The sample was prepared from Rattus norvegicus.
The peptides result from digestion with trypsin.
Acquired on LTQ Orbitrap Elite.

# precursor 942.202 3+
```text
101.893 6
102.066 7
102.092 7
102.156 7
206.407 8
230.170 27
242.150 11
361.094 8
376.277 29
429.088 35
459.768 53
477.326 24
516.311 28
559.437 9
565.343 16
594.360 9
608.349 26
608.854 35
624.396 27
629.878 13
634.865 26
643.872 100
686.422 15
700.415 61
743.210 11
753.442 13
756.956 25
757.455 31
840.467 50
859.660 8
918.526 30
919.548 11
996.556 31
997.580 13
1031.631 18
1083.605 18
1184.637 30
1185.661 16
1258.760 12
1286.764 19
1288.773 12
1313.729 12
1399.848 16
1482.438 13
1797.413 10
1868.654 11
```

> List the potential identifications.
[TMT6plex]-K[TMT6plex]ESDLPSAILQTSGVSEFTK[TMT6plex] [firm, 99%]

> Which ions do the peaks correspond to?
y1	376.277
y2	477.326
y3	624.396
y4	753.442
y5	840.467
y7	996.556
y9	1184.637
b4	918.526
b4²⁺	459.768
b5²⁺	516.311
b7²⁺	608.349
b8²⁺	643.872
b9²⁺	700.415
b10²⁺	756.956
b8-H2O²⁺	634.865
a1	559.437
internal-LQ	242.150
tag ion	230.170
b7²⁺ 13C	608.854
b10²⁺ 13C	757.455

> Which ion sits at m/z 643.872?
For m/z 643.872, the assignment is b8²⁺: the first 8 residues (KESDLPSA), charge 2+.

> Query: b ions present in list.
b4, b5, b7, b8, b9 and b10.

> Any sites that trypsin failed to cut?
The sequence shows 1: after K1.

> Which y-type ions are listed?
y1, y2, y3, y4, y5, y7 and y9.